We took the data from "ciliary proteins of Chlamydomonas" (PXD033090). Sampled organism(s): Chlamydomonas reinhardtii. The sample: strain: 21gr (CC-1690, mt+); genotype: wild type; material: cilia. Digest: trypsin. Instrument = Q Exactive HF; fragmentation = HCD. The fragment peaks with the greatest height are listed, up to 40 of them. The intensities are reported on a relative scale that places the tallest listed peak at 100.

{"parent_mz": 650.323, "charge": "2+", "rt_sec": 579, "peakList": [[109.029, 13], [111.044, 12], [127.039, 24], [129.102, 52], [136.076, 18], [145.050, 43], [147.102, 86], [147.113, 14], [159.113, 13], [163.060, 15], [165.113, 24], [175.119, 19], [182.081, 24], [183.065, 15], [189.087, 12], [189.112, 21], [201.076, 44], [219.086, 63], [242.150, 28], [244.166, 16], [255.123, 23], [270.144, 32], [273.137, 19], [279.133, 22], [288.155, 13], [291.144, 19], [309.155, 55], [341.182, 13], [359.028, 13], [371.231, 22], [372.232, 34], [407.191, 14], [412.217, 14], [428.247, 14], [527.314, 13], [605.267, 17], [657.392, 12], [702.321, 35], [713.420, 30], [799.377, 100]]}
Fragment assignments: 147.113 y1, 605.267 y5, 702.321 y6, 799.377 y7, 189.087 b2, 288.155 b3, 129.102 y1-H2O, 270.144 b3-H2O, 341.182 b4-H2O, 412.217 b5-H2O, 242.150 int. VAA
Sequence: STVAAAPPPC[Carbamidomethyl]SNK
Probability correct: 99%
PTMs: carbamidomethylation on C10 | Elemental formula: C54H90N16O19S | Calculated monoisotopic mass: 1298.6289 Da | Bond coverage: 6 of 12 | Taxon: Chlamydomonas reinhardtii | Measured neutral mass: 1298.631 Da | Residues the ladder does not order: S1-T2, P9-N12